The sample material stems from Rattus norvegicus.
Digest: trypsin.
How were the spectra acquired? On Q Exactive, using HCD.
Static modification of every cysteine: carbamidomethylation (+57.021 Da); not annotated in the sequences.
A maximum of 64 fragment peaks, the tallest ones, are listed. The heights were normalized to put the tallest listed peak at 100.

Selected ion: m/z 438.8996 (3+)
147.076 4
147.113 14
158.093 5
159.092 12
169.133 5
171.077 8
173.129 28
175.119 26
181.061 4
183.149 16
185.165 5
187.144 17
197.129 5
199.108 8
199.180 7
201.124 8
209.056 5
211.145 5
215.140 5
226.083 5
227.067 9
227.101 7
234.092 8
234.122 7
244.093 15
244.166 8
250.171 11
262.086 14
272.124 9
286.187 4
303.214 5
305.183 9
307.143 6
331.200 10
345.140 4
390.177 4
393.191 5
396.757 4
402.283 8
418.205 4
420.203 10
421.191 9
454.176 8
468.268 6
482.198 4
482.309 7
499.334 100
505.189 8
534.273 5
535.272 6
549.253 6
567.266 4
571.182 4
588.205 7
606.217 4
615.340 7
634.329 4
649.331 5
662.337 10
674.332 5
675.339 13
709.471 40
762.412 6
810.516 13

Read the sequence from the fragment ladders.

With m/z 438.8996 and charge 3+, the precursor has a neutral mass of 1313.677 Da.

y ions: C-terminus first, starting mass water plus a proton (19.018):
y1 175.119: +156.101 = R
y2 303.214: +128.095 = K
y3 402.283: +99.069 = V
y4 499.334: +97.051 = P
y6 709.471: +210.137 = a gap (could be L/I + P, in either order)
y7 810.516: +101.045 = T
From the final y ion to the whole peptide (MH+): 504.17 = residues not identified by this step

Reading the b ions from the N-terminus, with a proton (1.007) as the start:
b2 244.093: +243.086 = a gap (could be D + Q, or E + N, or G + W, in either order)
b3 345.140: +101.047 = T
b5 606.217: +261.077 = a gap (could be C(+57.02) + T, or M(+15.99) + N, in either order)

Given the precursor mass, the b ion at 345.140 and the y ion at 810.516 break bonds that are 160.04 apart: C(+57.02)

Combined: [243.086]TCT[210.137]PVKR. These steps give only the mass of each gap.

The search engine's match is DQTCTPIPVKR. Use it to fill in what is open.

DQ accounts for the 243.086 gap (calc. 243.086).
PI accounts for the 210.137 gap (calc. 210.137).
The peptide's calculated mass is 1313.676 Da.

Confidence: confident, 99%
Ions assigned: y1-NH3 at 158.093, PV-CO internal at 169.133, y1 at 175.119, PI-CO internal at 183.149, PV internal at 197.129, TP internal at 199.108, PI internal at 211.145, b2-H2O at 226.083, b2-NH3 at 227.067, TC-CO internal at 234.092, b2 at 244.093, y4^2 at 250.171, TC internal at 262.086, y2-NH3 at 286.187, y2 at 303.214, b3 at 345.140, y7-H2O^2 at 396.757, y3 at 402.283, y4-NH3 at 482.309, y4 at 499.334, b5-H2O at 588.205, b5 at 606.217, y6 at 709.471, y7 at 810.516